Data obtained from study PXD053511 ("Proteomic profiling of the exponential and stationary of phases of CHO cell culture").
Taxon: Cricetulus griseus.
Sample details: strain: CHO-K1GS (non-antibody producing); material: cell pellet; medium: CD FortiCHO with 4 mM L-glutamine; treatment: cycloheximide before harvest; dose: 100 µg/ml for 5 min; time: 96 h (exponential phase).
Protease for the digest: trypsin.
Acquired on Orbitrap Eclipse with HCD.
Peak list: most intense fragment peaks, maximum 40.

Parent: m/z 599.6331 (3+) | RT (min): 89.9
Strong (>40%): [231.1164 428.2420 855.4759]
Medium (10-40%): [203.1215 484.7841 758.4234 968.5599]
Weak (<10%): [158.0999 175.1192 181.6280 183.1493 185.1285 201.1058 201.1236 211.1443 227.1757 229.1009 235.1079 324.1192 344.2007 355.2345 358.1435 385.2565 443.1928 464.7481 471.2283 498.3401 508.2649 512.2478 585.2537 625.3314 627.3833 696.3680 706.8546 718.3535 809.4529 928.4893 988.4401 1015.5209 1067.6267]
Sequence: SPDDAVFQQIALSYSR [0.90]
Molecular formula: C79H121N21O27 | Calculated monoisotopic mass: 1795.8741 Da | Matched intensity: 4% | Residues whose order the peaks leave open: S1-V6, F7-Q9, S13-S15
Annotated peaks: 175.12 [y1 +R] | 512.25 [y4 +SYS] | 625.33 [y5 +L] | 696.37 [y6 +A] | 809.45 [y7 +I] | 585.25 [b6] | 988.44 [b9 +FQQ]
Apparently also in the isolation window: MVLPMELPIR (2+), giving 231.12 [b2] | 344.20 [b3] | 385.26 [y3] | 498.34 [y4] | 627.38 [y5] | 758.42 [y6] | 855.48 [y7] | 968.56 [y8] | 1067.63 [y9]